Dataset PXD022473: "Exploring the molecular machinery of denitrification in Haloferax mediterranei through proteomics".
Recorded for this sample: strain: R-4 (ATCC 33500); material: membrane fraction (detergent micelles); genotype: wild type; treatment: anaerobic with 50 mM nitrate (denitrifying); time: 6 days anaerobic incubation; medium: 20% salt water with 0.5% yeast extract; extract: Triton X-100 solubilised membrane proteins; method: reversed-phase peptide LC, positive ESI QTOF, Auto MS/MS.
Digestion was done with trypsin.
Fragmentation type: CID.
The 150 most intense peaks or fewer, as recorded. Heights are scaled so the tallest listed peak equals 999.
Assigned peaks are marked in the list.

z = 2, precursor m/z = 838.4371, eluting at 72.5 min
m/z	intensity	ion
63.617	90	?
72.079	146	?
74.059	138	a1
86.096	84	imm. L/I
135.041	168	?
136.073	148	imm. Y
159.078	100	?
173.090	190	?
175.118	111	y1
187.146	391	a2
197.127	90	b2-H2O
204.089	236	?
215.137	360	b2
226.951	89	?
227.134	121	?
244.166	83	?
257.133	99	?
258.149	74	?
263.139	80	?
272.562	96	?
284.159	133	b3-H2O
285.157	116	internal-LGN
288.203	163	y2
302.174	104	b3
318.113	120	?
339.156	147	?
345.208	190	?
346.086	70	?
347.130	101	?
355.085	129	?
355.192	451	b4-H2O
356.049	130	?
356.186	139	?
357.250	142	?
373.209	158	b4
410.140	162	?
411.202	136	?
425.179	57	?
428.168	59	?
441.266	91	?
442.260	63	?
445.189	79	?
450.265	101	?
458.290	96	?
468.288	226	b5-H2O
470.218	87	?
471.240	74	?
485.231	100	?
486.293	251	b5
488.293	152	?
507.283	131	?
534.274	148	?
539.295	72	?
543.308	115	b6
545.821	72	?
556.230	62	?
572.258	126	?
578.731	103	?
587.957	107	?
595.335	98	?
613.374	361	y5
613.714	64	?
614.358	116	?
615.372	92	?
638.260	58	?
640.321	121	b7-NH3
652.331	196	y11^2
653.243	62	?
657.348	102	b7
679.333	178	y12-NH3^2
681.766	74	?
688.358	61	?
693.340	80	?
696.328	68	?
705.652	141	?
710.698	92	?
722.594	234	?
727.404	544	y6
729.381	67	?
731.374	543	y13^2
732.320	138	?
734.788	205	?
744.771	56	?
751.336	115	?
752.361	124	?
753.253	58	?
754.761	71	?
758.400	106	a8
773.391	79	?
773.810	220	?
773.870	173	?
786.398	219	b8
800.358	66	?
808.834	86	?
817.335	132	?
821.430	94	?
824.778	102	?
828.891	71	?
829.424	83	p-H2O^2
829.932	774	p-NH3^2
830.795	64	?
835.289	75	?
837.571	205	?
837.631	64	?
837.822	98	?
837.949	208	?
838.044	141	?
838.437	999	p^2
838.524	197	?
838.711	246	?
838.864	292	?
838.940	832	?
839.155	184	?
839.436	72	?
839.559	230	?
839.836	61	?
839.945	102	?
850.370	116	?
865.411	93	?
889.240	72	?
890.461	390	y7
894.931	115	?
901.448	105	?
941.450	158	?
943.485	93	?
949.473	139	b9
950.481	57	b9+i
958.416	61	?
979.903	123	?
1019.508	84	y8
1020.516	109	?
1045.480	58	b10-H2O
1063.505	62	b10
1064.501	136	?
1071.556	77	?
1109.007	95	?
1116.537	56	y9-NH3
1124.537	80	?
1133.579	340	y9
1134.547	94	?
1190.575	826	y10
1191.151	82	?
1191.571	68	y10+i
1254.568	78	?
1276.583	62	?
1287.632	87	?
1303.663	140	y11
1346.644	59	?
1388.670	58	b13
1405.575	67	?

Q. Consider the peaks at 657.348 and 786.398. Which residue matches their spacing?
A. It works out to 129.050, which fits glutamate (E) (residue mass 129.043).

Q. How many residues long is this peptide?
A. Length: 15 residues.

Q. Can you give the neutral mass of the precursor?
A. The m/z less the proton mass (1.00728), all multiplied by 2, is 1674.860 Da.

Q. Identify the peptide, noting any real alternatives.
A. TLSALGNEYNPDILR
Posterior probability: 99%

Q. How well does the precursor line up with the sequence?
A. Calculated m/z: 838.4361; error: +1.2 ppm.

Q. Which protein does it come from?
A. ArsR family transcriptional regulator (arsR, I3R3X1), residues 6 to 20.

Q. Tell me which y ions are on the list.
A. y1, y2, y5, y6, y7, y8, y9, y10, y11 and y13.